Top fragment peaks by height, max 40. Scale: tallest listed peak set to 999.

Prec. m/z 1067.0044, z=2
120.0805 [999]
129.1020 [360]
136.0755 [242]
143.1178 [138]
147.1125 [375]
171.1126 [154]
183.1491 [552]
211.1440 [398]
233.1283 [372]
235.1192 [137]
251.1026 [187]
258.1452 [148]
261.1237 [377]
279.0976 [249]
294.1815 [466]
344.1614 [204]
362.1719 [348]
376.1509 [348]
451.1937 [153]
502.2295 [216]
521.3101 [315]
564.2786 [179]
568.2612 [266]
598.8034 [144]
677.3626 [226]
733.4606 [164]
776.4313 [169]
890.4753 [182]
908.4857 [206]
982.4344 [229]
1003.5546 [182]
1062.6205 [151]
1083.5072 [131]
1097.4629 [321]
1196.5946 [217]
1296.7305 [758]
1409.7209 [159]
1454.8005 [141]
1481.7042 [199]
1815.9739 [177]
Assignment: DYPIYGTLLDGEDIYEEK
Conf.: 0.90
Formula: C97H141N19O35; Monoisotopic mass: 2131.9837 Da; Explained intensity: 27%; Backbone bonds with an ion: 7 of 17; Observed mass: 2131.994 Da; Residues the ladder does not order: D1-Y2, I4-Y5, G6-L9, G11-I14, Y15-E17
Matched peaks: 147.1125 y1, 568.2612 y4, 982.4344 y8, 1097.4629 y9, 1481.7042 y13, 279.0976 b2, 376.1509 b3, 129.1020 y1-H2O, 258.1452 y2-H2O, 251.1026 a2, 136.0755 imm Y
Likely interfering peptide: GLFPYTSAPHTDILVNLFK (2+, m/z 1067.07): 171.1126 b2, 294.1815 y2, 521.3101 y4, 733.4606 y6, 1062.6205 y9, 1296.7305 y11, 1454.8005 y13, 1815.9739 y16

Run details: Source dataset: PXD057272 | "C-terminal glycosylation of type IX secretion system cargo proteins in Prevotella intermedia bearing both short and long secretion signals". The specimen is from Prevotella intermedia ATCC 25611 = DSM 20706. Recorded for this sample: strain: ATCC 25611; medium: brain-heart infusion and tryptic soy broth with hemin, vitamin K and cysteine; time: 24 h growth. Protease used: trypsin. Instrument for these spectra: Orbitrap Fusion Lumos.